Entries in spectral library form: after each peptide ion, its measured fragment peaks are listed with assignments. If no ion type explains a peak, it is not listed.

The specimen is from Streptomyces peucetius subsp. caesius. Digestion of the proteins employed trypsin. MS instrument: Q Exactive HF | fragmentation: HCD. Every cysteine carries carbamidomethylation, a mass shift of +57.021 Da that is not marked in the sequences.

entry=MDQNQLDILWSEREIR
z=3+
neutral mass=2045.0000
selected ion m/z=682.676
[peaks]
159.093 (17%) "imm(W)" / 175.119 (69%) "y1" /
219.079 (22%) "a2" / 229.120 (16%) "int. LD" /
243.110 (15%) "int. QN" / 247.074 (31%) "b2" /
288.204 (100%) "y2" / 488.250 (18%) "y7^2" /
544.794 (19%) "y8^2" / 601.338 (74%) "y9^2" /
658.850 (68%) "y10^2" / 715.393 (47%) "y11^2" /
770.410 (14%) "y12-H2O^2" / 770.907 (20%) "y12-NH3^2" /
772.399 (26%) "y6-NH3" / 779.418 (33%) "y12^2" /
836.449 (66%) "y13^2" / 891.956 (32%) "y14-NH3^2" /
900.475 (22%) "y14^2" / 957.985 (38%) "y15^2"
//
Posterior probability: 99%

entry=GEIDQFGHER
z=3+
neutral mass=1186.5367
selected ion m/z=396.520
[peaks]
84.045 (24%) "imm(E-H2O)" / 86.097 (100%) "imm(L/I)" /
101.072 (13%) "imm(Q)" / 102.055 (22%) "imm(E)" /
110.072 (13%) "imm(H)" / 120.081 (18%) "imm(F)" /
159.077 (46%) "a2" / 175.119 (46%) "y1" /
187.071 (19%) "b2" / 201.124 (18%) "int. ID-CO" /
229.120 (8%) "int. ID" / 244.093 (17%) "int. DQ" /
304.164 (11%) "y2" / 378.183 (8%) "y6-H2O^2" /
378.677 (22%) "y6-NH3^2" / 441.220 (6%) "y3" /
444.703 (11%) "y7^2" / 498.243 (30%) "y4" /
645.311 (32%) "y5" / 773.369 (10%) "y6" /
888.399 (12%) "y7"
//
Posterior probability: 99%

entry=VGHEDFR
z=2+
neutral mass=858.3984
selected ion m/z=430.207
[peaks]
72.081 (64%) "imm(V)" / 84.045 (4%) "imm(E-H2O)" /
110.072 (63%) "imm(H)" / 112.087 (5%) "imm(R-NH3)" /
129.102 (36%) "a2" / 157.097 (4%) "b2" /
158.092 (6%) "y1-NH3" / 167.093 (7%) "int. GH-CO" /
175.119 (17%) "y1" / 195.088 (23%) "int. GH" /
294.156 (6%) "b3" / 322.187 (100%) "y2" /
324.131 (4%) "int. GHE" / 352.162 (57%) "y5^2" /
364.126 (5%) "int. HED-H2O" / 380.673 (38%) "y6^2" /
382.137 (12%) "int. HED" / 437.213 (12%) "y3" /
439.159 (11%) "int. GHED" / 566.257 (24%) "y4"
//
Posterior probability: 99%

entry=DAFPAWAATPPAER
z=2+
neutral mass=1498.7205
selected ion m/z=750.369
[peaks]
120.081 (100%) "imm(F)" / 141.103 (25%) "int. PA-CO" /
159.077 (14%) "a2" / 159.092 (41%) "imm(W)" /
169.098 (34%) "int. PA" / 175.119 (42%) "y1" /
187.071 (16%) "b2" / 258.124 (8%) "int. AW" /
316.167 (9%) "int. AFP" / 334.140 (13%) "b3" /
355.176 (29%) "int. PAW" / 426.213 (25%) "int. PAWA" /
472.253 (7%) "y4" / 497.251 (8%) "int. PAWAA" /
552.281 (12%) "y5-NH3" / 569.305 (83%) "y5" /
670.352 (45%) "y6" / 741.390 (64%) "y7" /
812.428 (79%) "y8" / 998.505 (46%) "y9" /
1069.535 (23%) "y10" / 1166.592 (45%) "y11"
//
Posterior probability: 99%